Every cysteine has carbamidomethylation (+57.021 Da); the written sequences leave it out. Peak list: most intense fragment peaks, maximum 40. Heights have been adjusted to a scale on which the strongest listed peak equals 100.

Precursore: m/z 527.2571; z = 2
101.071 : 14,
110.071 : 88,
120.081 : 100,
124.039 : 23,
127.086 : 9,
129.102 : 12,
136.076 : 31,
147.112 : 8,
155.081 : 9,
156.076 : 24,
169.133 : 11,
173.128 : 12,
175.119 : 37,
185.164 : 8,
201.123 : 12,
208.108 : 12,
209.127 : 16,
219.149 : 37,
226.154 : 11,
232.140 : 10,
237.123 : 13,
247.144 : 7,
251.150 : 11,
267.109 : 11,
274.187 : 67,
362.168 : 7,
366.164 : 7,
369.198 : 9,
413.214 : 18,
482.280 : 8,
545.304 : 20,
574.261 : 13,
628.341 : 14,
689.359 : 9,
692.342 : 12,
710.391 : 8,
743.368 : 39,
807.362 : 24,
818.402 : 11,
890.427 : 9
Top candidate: VFDM(ox)GVDVR (prob. 99%)
Modified residues: oxidation on M4 | Formula: C45H72N12O15S | Matched intensity: 45%
Identified fragments: 120.081: immonium F; 175.119: y_1; 219.149: a_2; 247.144: b_2; 274.187: y_2; 362.168: b_3; 545.304: y_5; 628.341: y_6-CH4SO; 692.342: y_6; 743.368: y_7-CH4SO; 807.362: y_7

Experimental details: Protease for the digest: trypsin. Note that the data were acquired on Q Exactive HF with HCD fragmentation.